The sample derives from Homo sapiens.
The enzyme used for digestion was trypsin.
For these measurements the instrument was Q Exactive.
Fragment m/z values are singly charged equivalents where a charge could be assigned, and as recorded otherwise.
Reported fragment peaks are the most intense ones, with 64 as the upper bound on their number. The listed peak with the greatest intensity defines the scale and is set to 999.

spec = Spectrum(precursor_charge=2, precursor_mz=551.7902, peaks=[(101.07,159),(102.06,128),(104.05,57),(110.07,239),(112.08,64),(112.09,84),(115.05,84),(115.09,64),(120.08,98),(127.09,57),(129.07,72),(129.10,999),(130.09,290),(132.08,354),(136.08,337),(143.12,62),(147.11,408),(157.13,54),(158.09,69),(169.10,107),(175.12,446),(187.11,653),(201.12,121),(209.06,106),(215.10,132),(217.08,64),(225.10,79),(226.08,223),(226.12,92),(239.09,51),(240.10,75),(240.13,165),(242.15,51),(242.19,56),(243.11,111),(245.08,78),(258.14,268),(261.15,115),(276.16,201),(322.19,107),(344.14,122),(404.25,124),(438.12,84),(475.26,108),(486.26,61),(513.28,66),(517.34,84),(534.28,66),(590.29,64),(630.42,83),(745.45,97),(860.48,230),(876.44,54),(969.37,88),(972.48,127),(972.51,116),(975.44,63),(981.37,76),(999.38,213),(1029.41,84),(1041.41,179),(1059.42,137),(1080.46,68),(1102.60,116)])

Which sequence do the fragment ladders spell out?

With m/z 551.7902 and charge 2+, the precursor has a neutral mass of 1101.566 Da.

y series, C-terminal end first, starting from the mass of water plus a proton (19.018):
y1 147.11: +128.09 = K
y2 276.16: +129.05 = E
y3 404.25: +128.09 = K
y4 517.34: +113.09 = L/I
y5 630.42: +113.08 = L/I
y6 745.45: +115.03 = D
y7 860.48: +115.03 = D
Remaining mass between the last y ion and MH+: 242.09 = a gap (could be N + Q, in either order)

From these steps alone: <gap 242.09>DDLLKEK. L = Leu or Ile.

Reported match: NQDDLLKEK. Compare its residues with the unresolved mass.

242.09: NQ, 242.102 by calculation
Whole peptide: calculated 1101.567 Da, measured 1101.566.

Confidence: 99%
Peak annotations: 129.10 y1-H2O | 147.11 y1 | 130.09 y1-NH3 | 258.14 y2-H2O | 860.48 y7 | 226.08 b2-NH3 | 276.16 y2 | 101.07 imm Q | 102.06 imm E | 404.25 y3 | 344.14 int. DDL | 243.11 b2 | 745.45 y6 | 517.34 y4 | 630.42 y5 | 225.10 b2-H2O | 486.26 y8-NH3++